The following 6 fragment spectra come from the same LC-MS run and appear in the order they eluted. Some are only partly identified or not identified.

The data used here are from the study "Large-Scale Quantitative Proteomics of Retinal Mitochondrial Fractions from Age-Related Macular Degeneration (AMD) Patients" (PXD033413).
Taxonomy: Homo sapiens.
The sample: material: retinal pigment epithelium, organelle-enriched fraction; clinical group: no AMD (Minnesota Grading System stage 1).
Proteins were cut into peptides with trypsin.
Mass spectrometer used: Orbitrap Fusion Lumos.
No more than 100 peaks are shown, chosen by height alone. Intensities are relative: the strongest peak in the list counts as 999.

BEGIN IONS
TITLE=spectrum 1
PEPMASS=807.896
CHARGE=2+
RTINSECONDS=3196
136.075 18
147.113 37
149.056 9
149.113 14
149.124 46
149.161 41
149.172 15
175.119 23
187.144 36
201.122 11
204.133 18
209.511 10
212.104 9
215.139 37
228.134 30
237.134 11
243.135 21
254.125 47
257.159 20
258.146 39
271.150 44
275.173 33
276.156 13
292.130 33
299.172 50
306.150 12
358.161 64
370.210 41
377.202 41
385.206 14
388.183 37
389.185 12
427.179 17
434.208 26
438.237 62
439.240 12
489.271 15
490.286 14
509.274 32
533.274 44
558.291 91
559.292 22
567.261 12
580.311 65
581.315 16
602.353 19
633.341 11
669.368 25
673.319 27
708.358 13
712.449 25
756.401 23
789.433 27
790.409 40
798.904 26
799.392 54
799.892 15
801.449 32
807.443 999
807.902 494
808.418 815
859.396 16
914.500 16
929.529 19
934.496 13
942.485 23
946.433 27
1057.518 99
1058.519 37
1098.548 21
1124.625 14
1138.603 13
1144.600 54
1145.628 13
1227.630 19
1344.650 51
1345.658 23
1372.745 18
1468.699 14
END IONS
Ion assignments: 147.113 = y1, 204.133 = y2, 388.183 = y4, 558.291 = y6, 673.319 = y7, 859.396 = y8, 946.433 = y9, 1344.650 = y13, 271.150 = b2, 669.368 = b6, 756.401 = b7, 942.485 = b8, 1057.518 = b9, 1227.630 = b11, 1468.699 = b14, 254.125 = b2-17, 798.904 = p-18(2+), 799.392 = p-17(2+), 807.902 = p(2+), 389.185 = y4 isotope, 559.292 = y6 isotope, 799.892 = p-17(2+) isotope, 1058.519 = b9 isotope, 1345.658 = y13 isotope
Top candidate: NRPTSISWDGLD(-18.01)SGK
Assignment confidence: 65%
Lower-ranked matches: NRPTSISWDGLDS(-18.01)GK (confidence 20%)
Protein's organism: Homo sapiens

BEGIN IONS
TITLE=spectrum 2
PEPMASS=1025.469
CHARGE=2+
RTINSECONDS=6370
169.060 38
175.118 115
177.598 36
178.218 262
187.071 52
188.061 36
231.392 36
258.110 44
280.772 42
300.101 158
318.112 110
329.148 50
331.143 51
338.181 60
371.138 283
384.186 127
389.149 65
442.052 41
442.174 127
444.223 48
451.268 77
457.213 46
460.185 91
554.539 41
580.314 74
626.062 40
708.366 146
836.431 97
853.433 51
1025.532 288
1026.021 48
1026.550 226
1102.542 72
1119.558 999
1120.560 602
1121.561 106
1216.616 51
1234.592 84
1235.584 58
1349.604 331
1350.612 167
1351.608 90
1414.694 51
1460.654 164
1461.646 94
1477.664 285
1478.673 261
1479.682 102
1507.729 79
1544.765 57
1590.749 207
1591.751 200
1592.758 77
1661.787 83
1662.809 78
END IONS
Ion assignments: 175.118 = y1, 338.181 = y2, 451.268 = y3, 580.314 = y4, 708.366 = y5, 836.431 = y6, 1119.558 = y8, 1234.592 = y9, 1349.604 = y10, 1477.664 = y11, 1590.749 = y12, 1661.787 = y13, 187.071 = b2, 318.112 = b3, 389.149 = b4, 460.185 = b5, 1102.542 = y8-17, 1460.654 = y11-17, 169.060 = b2-18, 300.101 = b3-18, 371.138 = b4-18, 442.174 = b5-18, 258.110 = int. QE, 331.143 = int. GMAA, 1120.560 = y8 isotope, 1121.561 = y8 2nd isotope, 1235.584 = y9 isotope, 1350.612 = y10 isotope, 1351.608 = y10 2nd isotope, 1461.646 = y11-17 isotope, 1478.673 = y11 isotope, 1479.682 = y11 2nd isotope, 1591.751 = y12 isotope, 1592.758 = y12 2nd isotope
Top candidate: EGMAALQS(+27.99)DPWQQELYR
Assignment confidence: 90%
Lower-ranked matches: n/a
Elemental formula: C89H132N24O30S
Calculated monoisotopic mass: 2048.9262 Da
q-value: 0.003
Protein's organism: Homo sapiens

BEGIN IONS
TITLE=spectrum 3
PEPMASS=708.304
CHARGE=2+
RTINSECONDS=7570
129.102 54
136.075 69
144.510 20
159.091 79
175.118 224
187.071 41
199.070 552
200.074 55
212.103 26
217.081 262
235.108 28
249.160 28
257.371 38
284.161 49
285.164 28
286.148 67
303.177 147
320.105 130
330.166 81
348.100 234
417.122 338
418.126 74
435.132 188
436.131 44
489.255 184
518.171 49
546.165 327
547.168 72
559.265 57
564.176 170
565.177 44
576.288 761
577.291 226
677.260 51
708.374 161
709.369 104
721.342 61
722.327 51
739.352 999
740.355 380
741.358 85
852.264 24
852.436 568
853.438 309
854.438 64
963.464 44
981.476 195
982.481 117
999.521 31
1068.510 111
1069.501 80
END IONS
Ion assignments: 175.118 = y1, 303.177 = y2, 489.255 = y3, 576.288 = y4, 739.352 = y5, 852.436 = y6, 981.476 = y7, 1068.510 = y8, 348.100 = b3, 435.132 = b4, 564.176 = b5, 677.260 = b6, 285.164 = y2-18, 286.148 = y2-17, 559.265 = y4-17, 721.342 = y5-18, 722.327 = y5-17, 963.464 = y7-18, 417.122 = b4-18, 546.165 = b5-18, 320.105 = a3, 199.070 = int. SE-18, 217.081 = int. SE, 235.108 = int. FS, 330.166 = int. SEL, 136.075 = Y immonium, 159.091 = W immonium, 200.074 = int. SE-18 isotope, 418.126 = b4-18 isotope, 547.168 = b5-18 isotope, 565.177 = b5 isotope, 577.291 = y4 isotope, 740.355 = y5 isotope, 741.358 = y5 2nd isotope, 853.438 = y6 isotope, 854.438 = y6 2nd isotope, 982.481 = y7 isotope
Top candidate: C(+39.99)GFSELYSWQR
Assignment confidence: 70%
Lower-ranked matches: none of these (confidence 30%)

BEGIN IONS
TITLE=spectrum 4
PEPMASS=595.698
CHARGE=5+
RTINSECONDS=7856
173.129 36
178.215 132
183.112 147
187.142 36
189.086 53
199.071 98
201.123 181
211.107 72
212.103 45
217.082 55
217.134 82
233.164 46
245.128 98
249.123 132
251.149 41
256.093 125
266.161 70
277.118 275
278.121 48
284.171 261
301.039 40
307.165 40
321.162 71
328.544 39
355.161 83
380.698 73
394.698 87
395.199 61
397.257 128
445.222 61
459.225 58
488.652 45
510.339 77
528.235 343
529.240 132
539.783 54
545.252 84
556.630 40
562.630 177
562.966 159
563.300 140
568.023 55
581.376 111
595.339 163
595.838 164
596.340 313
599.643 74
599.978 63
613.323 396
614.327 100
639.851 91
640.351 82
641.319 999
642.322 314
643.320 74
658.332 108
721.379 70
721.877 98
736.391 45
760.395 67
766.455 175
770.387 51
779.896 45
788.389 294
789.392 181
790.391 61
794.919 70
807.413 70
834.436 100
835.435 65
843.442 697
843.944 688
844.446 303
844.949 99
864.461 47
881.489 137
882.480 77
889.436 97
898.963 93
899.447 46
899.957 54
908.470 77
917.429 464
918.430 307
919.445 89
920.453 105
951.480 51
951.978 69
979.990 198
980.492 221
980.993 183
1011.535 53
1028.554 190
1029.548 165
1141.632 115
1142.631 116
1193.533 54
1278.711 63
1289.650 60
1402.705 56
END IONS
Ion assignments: 284.171 = y2, 397.257 = y3, 510.339 = y4, 581.376 = y5, 766.455 = y7, 881.489 = y8, 1028.554 = y9, 1141.632 = y10, 639.851 = y11(2+), 721.379 = y12(2+), 794.919 = y13(2+), 843.442 = y14(2+), 562.630 = y14(3+), 951.480 = y16(2+), 979.990 = y17(2+), 528.235 = b5, 641.319 = b6, 321.162 = b6(2+), 788.389 = b7, 394.698 = b7(2+), 917.429 = b8, 266.161 = y2-18, 864.461 = y8-17, 1011.535 = y9-17, 834.436 = y14-18(2+), 898.963 = y15-18(2+), 899.447 = y15-17(2+), 613.323 = a6, 760.395 = a7, 889.436 = a8, 189.086 = int. SE-28, 199.071 = int. SE-18, 212.103 = int. GPG, 217.082 = int. SE, 217.134 = int. PF-28, 245.128 = int. PF, 249.123 = int. FE-28, 251.149 = int. HL, 277.118 = int. FE, 545.252 = int. PFYH, 658.332 = int. PFYHL, 278.121 = int. FE isotope, 395.199 = b7(2+) isotope, 529.240 = b5 isotope, 562.966 = y14(3+) isotope, 563.300 = y14(3+) 2nd isotope, 614.327 = a6 isotope, 640.351 = y11(2+) isotope, 642.322 = b6 isotope, 643.320 = b6 2nd isotope, 721.877 = y12(2+) isotope, 789.392 = b7 isotope, 790.391 = b7 2nd isotope, 843.944 = y14(2+) isotope, 844.446 = y14(2+) 2nd isotope, 844.949 = y14(2+) 3rd isotope, 918.430 = b8 isotope, 951.978 = y16(2+) isotope, 980.492 = y17(2+) isotope, 980.993 = y17(2+) 2nd isotope, 1029.548 = y9 isotope, 1142.631 = y10 isotope
Top candidate: RC(+57.02)GPGLFEVGSEPFYHLFDGQALLHK
Assignment confidence: 99%
Lower-ranked matches: n/a
Elemental formula: C137H200N36O37S
Calculated monoisotopic mass: 2973.4596 Da
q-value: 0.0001
Protein's organism: Homo sapiens

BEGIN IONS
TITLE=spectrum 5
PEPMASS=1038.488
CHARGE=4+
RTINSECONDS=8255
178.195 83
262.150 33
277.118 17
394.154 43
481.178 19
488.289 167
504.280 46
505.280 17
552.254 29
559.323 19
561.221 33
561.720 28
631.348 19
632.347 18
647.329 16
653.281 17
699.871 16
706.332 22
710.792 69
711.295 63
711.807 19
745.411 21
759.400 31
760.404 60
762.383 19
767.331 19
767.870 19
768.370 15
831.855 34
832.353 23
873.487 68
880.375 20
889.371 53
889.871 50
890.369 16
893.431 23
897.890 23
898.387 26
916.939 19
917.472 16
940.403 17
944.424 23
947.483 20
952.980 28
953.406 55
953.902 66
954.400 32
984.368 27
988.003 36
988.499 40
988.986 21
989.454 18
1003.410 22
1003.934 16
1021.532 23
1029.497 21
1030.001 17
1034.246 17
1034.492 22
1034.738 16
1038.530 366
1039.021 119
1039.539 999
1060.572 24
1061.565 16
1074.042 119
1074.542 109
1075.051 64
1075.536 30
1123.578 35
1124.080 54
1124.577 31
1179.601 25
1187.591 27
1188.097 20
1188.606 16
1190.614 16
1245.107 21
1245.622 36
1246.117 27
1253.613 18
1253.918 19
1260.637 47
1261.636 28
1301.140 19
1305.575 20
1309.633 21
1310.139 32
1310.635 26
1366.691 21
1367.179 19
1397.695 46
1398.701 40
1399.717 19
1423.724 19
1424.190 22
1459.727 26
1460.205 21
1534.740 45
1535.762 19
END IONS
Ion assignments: 262.150 = y2, 504.280 = y4, 706.332 = y6, 947.483 = y8, 1060.572 = y9, 1260.637 = y11, 1397.695 = y12, 1534.740 = y13, 767.870 = y13(2+), 988.003 = y18(2+), 1074.042 = y20(2+), 1123.578 = y21(2+), 1187.591 = y22(2+), 1245.107 = y23(2+), 1309.633 = y24(2+), 1423.724 = y26(2+), 394.154 = b3, 481.178 = b4, 984.368 = b9, 561.221 = b10(2+), 1305.575 = b12, 653.281 = b12(2+), 710.792 = b13(2+), 767.331 = b14(2+), 831.855 = b15(2+), 889.371 = b16(2+), 953.406 = b17(2+), 1301.140 = y24-17(2+), 880.375 = b16-18(2+), 1034.246 = p-17(4+), 505.280 = y4 isotope, 561.720 = b10(2+) isotope, 711.295 = b13(2+) isotope, 768.370 = y13(2+) isotope, 832.353 = b15(2+) isotope, 889.871 = b16(2+) isotope, 890.369 = b16(2+) 2nd isotope, 953.902 = b17(2+) isotope, 954.400 = b17(2+) 2nd isotope, 988.499 = y18(2+) isotope, 1034.492 = p-17(4+) isotope, 1034.738 = p-17(4+) 2nd isotope, 1074.542 = y20(2+) isotope, 1075.051 = y20(2+) 2nd isotope, 1124.080 = y21(2+) isotope, 1124.577 = y21(2+) 2nd isotope, 1188.097 = y22(2+) isotope, 1188.606 = y22(2+) 2nd isotope, 1261.636 = y11 isotope, 1310.139 = y24(2+) isotope, 1310.635 = y24(2+) 2nd isotope, 1398.701 = y12 isotope
Top candidate: C(+39.99)IHSGTDETHLADLEDQVATAAAQVHHAELQISDIESR
Assignment confidence: 70%
Lower-ranked matches: none of these (confidence 30%)

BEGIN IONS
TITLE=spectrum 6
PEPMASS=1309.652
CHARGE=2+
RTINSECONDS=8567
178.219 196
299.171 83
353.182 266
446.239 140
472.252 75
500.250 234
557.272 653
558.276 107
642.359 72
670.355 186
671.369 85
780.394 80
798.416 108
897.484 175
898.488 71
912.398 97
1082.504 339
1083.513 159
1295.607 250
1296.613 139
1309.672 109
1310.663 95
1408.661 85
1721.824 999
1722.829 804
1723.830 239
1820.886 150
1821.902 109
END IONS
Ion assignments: 912.398 = y7, 1082.504 = y9, 1295.607 = y12, 1721.824 = y16, 1820.886 = y17, 353.182 = b4, 500.250 = b5, 557.272 = b6, 670.355 = b7, 798.416 = b8, 897.484 = b9, 472.252 = a5, 642.359 = a7, 299.171 = int. GLQ, 446.239 = int. FGLQ, 558.276 = b6 isotope, 898.488 = b9 isotope, 1083.513 = y9 isotope, 1296.613 = y12 isotope, 1722.829 = y16 isotope, 1723.830 = y16 2nd isotope, 1821.902 = y17 isotope
Top candidate: (-18.01)-ELGAFGLQVPSELGGVGLC(+57.02)NTQYAR
Assignment confidence: 40%
Lower-ranked matches: none of these (confidence 60%)